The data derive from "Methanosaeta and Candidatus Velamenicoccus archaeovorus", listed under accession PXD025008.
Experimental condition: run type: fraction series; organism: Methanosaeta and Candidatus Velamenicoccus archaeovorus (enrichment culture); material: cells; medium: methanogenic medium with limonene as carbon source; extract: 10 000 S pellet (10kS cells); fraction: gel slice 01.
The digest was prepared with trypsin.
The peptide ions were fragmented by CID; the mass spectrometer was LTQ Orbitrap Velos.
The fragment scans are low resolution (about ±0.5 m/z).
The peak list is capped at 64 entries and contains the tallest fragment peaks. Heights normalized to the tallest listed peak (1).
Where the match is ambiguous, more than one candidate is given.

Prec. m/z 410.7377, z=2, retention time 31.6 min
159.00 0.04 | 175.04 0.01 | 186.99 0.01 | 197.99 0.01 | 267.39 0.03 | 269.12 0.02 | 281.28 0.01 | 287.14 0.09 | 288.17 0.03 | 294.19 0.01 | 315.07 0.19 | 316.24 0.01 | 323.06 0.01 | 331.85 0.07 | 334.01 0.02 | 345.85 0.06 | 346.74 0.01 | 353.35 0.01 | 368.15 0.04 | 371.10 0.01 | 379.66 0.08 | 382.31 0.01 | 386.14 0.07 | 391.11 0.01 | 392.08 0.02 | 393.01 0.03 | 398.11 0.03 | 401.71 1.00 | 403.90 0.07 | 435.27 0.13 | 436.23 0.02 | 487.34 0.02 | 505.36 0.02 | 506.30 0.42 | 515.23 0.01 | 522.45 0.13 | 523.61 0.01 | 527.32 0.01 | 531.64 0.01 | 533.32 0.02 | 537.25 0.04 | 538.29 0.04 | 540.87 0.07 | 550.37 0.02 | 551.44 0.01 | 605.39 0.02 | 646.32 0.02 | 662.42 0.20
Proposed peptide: GTGVAFIR - secure
PTMs: none; Molecular formula: C37H61N11O10; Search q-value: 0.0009
Peak identities:
159.00: b2
287.14: a4
288.17: y2
315.07: b4
331.85: y6++
368.15: b5-H2O
386.14: b5
401.71: p-H2O++
435.27: y3
436.23: y3 isotope
506.30: y4
605.39: y5
646.32: b7
662.42: y6